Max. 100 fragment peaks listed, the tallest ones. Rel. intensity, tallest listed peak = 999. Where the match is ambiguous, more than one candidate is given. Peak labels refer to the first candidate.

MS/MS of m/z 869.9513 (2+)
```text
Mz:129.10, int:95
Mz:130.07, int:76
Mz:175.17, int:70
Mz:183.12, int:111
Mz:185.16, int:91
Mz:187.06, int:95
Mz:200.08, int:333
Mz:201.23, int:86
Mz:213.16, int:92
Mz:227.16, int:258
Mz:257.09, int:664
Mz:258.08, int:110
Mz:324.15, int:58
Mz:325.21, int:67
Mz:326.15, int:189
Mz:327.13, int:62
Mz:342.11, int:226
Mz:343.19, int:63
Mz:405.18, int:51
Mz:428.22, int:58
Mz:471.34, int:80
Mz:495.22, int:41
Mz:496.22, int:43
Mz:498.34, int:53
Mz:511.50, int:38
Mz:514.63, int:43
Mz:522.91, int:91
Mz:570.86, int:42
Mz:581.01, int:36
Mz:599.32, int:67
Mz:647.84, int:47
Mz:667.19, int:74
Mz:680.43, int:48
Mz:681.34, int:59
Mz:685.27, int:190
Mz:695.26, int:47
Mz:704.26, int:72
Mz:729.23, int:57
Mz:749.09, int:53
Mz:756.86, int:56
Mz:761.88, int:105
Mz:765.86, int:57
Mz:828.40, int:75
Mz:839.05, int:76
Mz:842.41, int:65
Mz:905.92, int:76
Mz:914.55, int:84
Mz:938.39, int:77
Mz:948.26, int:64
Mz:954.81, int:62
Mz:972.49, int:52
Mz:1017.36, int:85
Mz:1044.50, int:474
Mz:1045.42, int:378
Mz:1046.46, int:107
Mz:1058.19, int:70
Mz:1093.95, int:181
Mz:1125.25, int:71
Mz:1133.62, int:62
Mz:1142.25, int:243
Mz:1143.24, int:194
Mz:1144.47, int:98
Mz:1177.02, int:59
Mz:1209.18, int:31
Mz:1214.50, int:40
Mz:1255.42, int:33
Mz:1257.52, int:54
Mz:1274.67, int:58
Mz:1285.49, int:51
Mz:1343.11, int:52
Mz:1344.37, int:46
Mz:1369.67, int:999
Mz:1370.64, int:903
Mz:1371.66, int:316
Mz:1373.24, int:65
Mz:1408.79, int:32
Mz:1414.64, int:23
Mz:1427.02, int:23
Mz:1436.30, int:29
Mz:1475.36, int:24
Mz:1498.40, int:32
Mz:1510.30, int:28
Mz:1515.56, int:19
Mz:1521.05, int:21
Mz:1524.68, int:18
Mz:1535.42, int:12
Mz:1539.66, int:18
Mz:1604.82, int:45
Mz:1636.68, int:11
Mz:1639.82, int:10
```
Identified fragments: y1 +R at 175.17; y3 +TE at 405.18; y6 +SLV at 704.26; y9 +PNE at 1044.50; y9^2 at 522.91; y12 +PEV at 1369.67; y12^2 at 685.27; b2 +AQ at 200.08; b3 +G at 257.09; b7 at 695.26; y5-H2O at 599.32; b2-NH3 at 183.12; b10-H2O at 1017.36; a4 at 342.11; y14-H2O^2 or y14-NH3^2 at 761.88; y9 isotope at 1045.42; y12 isotope at 1370.64
Best match: AQGIPEVPNESLVTER
ID confidence: firm, 99%
Next best: none in contention
Modifications: none | Chemical formula: C74H123N21O27 | Calculated mass: 1737.8897 Da | Explained intensity: 49% | Backbone bonds with an ion: 7 of 15 | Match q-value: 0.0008

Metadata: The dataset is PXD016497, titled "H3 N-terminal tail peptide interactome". This one is from Xenopus laevis. Experimental condition: material: egg extract; extract: biotinylated H3.3 N-terminal tail peptide pull-down, streptavidin beads. Digestion protease: trypsin. The peptide ions were fragmented by HCD; the mass spectrometer was Orbitrap Fusion. MS2 resolution: low (0.5 m/z tolerance).